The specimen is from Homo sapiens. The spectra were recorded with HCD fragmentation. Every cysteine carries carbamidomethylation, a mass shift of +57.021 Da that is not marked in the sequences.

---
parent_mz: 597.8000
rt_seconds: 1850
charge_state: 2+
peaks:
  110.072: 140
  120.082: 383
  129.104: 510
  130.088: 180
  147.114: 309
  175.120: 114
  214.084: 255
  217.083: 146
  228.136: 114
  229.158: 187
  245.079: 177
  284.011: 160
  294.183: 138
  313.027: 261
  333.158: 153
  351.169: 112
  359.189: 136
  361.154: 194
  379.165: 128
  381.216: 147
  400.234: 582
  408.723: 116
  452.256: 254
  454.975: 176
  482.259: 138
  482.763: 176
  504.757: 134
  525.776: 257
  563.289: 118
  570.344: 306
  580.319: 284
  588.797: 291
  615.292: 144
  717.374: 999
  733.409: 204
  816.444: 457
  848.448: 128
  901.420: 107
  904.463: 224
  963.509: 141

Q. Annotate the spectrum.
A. 147.114 y1, 294.183 y2, 381.216 y3, 452.256 y4, 580.319 y5, 717.374 y6, 359.189 y6(2+), 816.444 y7, 408.723 y7(2+), 963.509 y8, 482.259 y8(2+), 525.776 y9(2+), 379.165 b4, 615.292 b6, 901.420 b9, 129.104 y1-H2O, 130.088 y1-NH3, 563.289 y5-NH3, 214.084 b3-H2O, 361.154 b4-H2O, 351.169 a4, 588.797 parent-H2O(2+), 110.072 imm(H), 120.082 imm(F)

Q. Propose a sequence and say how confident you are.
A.
1) GSSFVHQASFK: 0.90

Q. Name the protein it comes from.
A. E3 SUMO-protein ligase RanBP2 (RANBP2, P49792), residues 1448 to 1458.

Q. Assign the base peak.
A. Identity of m/z 717.374: y6 - the last 6 residues (HQASFK), charge 1+.

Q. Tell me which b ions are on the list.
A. b4, b6 and b9.

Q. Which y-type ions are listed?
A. y1, y2, y3, y4, y5, y6, y7, y8 and y9.